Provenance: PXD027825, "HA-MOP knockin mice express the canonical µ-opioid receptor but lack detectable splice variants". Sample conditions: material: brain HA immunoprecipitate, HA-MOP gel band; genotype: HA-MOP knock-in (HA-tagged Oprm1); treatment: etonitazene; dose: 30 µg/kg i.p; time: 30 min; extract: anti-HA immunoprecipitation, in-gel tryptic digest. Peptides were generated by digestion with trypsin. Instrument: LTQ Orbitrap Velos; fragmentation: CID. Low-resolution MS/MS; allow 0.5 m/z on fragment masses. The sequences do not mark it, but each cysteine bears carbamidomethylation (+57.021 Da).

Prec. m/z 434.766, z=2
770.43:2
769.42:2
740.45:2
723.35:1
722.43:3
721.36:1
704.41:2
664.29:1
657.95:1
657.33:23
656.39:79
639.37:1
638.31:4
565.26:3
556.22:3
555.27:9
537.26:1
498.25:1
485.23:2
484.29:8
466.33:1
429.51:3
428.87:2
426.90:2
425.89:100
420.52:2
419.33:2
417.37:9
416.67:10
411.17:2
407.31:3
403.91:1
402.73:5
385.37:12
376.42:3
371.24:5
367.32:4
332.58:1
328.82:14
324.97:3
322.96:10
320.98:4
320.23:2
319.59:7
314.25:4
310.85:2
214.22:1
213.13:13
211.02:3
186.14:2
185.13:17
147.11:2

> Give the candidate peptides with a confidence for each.
VLTALSHK
Reliability: high

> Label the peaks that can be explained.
[(185.13, "a_2"), (213.13, "b_2"), (314.25, "b_3"), (328.82, "y_6^2+"), (367.32, "b_4-18"), (371.24, "y_3"), (385.37, "y_7^2+ or b_4"), (425.89, "p-18^2+"), (484.29, "y_4"), (485.23, "y_4 isotope"), (555.27, "y_5"), (556.22, "y_5 isotope"), (638.31, "y_6-18"), (656.39, "y_6"), (657.33, "y_6 isotope"), (722.43, "b_7"), (723.35, "b_7 isotope"), (769.42, "y_7")]